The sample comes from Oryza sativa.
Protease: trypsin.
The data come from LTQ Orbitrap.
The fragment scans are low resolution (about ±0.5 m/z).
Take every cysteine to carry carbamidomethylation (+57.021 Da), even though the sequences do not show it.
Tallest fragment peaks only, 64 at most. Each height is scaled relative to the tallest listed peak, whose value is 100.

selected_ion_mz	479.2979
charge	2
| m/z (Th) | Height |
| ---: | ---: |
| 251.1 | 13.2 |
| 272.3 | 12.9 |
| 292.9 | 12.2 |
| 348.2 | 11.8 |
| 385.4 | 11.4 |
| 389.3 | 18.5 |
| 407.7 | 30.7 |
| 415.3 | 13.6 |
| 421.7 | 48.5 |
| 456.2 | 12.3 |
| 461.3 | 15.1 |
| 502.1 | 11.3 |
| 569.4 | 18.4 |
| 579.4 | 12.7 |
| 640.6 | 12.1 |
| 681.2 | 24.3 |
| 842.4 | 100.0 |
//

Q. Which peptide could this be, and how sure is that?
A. FGLALALRP
Estimated confidence: firm

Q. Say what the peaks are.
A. 842.4 (b8); 421.7 (b8++); 389.3 (b4); 569.4 (y5); 272.3 (y2); 456.2 (y4); 640.6 (y6); 385.4 (y3); 502.1 (b5)

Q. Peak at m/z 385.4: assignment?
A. The ion y3 gives the peak at m/z 385.4; it corresponds to the last 3 residues (LRP), charge 1+.